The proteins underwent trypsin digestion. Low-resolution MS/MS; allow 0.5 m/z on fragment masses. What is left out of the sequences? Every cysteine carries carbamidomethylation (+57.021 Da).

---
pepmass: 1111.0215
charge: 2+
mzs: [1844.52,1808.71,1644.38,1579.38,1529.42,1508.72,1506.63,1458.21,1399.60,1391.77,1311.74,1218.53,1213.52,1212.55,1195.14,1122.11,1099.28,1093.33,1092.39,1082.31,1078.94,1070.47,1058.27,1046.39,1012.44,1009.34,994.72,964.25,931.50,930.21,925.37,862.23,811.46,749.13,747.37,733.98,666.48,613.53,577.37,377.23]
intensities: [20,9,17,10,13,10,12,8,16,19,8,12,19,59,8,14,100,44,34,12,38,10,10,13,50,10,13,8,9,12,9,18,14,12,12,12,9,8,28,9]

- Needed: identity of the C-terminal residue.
  Residue: arginine (R).

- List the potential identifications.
  YLDEELM(ox)VLSSNSM(ox)SLTTR [almost certain]

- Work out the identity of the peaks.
  377.23: y3, 577.37: y5, 811.46: y7, 925.37: y8, 1009.34: b8, 1012.44: y9, 1082.31: y10-NH3, 1099.28: y10, 1212.55: y11, 1213.52: y11 iso1, 1311.74: y12, 1644.38: b14, 1844.52: b16

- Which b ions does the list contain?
  b8, b14 and b16.

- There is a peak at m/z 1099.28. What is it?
  m/z 1099.28 is identified as y10, representing the last 10 residues (SSNSMSLTTR), charge 1+.

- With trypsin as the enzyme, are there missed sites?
  Missed cleavages: none.